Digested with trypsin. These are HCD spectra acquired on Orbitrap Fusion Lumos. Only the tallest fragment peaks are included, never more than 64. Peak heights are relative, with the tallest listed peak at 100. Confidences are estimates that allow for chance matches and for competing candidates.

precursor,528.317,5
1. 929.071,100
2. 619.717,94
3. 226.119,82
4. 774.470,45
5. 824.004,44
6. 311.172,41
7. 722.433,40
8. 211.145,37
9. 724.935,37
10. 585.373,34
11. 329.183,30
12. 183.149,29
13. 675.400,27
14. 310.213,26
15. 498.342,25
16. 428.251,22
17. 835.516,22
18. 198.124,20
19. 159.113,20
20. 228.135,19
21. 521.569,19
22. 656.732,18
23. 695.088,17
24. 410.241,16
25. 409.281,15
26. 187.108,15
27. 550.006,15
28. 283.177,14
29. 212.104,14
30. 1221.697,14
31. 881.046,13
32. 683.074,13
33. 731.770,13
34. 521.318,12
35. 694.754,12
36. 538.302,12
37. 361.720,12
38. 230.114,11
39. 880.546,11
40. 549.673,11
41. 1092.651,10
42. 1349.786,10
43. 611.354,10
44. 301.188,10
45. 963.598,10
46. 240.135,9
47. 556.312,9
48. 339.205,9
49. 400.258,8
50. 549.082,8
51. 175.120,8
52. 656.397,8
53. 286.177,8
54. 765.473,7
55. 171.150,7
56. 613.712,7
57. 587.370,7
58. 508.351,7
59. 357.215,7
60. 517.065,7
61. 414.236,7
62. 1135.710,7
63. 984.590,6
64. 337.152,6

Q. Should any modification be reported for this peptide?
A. No reportable modification.

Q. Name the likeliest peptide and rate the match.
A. AASVVQPQPLVVVKEEKIHSPIIR
Confidence: 0.99

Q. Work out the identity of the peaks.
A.
- internal SV-CO, 159.113
- y1, 175.120
- internal PL-CO, 183.149
- internal SV, 187.108
- internal QP-CO, 198.124
- internal PL, 211.145
- b3-H2O, 212.104
- internal QP, 226.119
- internal VQ, 228.135
- b3, 230.114
- internal SVV, 286.177
- a4, 301.188
- internal PLV, 310.213
- b4-H2O, 311.172
- b4, 329.183
- internal QPL, 339.205
- internal VKE, 357.215
- y6++, 361.720
- a5, 400.258
- internal PLVV, 409.281
- b5-H2O, 410.241
- internal SVVQ, 414.236
- b5, 428.251
- y4, 498.342
- internal PLVVV, 508.351
- b6-H2O, 538.302
- y14+++, 549.673
- y14+++ M+1, 550.006
- b6, 556.312
- y5, 585.373
- y15+++, 587.370
- y10++, 611.354
- y16+++, 619.717
- y11++, 675.400
- y18+++, 694.754
- y18+++ M+1, 695.088
- y6, 722.433
- y12++, 724.935
- y13++, 774.470
- y14++, 824.004
- y7, 835.516
- y15++, 880.546
- y15++ M+1, 881.046
- y16++, 929.071
- y17-NH3++, 984.590
- y9, 1092.651
- y10, 1221.697
- y11, 1349.786

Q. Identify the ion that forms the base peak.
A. For m/z 929.071, the assignment is y16++: the last 16 residues (PLVVVKEEKIHSPIIR), charge 2+.

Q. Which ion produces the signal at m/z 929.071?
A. The peak at m/z 929.071 belongs to y16++, i.e. the last 16 residues (PLVVVKEEKIHSPIIR), charge 2+.